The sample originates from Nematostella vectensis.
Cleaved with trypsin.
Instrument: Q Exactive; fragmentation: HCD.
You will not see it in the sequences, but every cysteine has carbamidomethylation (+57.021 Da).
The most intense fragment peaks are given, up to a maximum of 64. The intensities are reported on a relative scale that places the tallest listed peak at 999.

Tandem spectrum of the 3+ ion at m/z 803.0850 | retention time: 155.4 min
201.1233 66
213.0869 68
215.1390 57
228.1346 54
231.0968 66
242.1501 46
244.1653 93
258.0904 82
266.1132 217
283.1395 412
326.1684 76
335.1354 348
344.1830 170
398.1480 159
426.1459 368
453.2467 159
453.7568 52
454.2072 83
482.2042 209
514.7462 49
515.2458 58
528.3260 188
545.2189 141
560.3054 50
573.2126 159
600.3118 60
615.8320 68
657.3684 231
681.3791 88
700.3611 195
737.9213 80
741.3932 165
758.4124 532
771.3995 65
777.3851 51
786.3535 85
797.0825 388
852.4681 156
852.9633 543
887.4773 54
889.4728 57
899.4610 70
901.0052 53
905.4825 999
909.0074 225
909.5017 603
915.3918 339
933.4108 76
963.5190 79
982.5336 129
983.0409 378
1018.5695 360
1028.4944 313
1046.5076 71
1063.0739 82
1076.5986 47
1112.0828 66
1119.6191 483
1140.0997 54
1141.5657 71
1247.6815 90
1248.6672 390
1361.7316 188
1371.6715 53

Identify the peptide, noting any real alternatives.
QGPCFLTELIQ(deam)TIFTEQRPK (prob. 0.99)

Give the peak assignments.
244.1653,y2
528.3260,y4
657.3684,y5
758.4124,y6
905.4825,y7
453.2467,y7++
1018.5695,y8
1119.6191,y9
560.3054,y9++
1248.6672,y10
1361.7316,y11
681.3791,y11++
737.9213,y12++
852.9633,y14++
909.5017,y15++
983.0409,y16++
1063.0739,y17++
1140.0997,y19++
283.1395,b3
933.4108,b8
1046.5076,b9
741.3932,y6-NH3
887.4773,y7-H2O
615.8320,y10-H2O++
901.0052,y15-NH3++
266.1132,b3-NH3
426.1459,b4-NH3
573.2126,b5-NH3
786.3535,b7-H2O
915.3918,b8-H2O
1028.4944,b9-H2O
1141.5657,b10-H2O
1371.6715,b12-H2O
797.0825,parent-H2O+++
213.0869,int TE-H2O
215.1390,int LT
231.0968,int TE
258.0904,int PC
344.1830,int LTE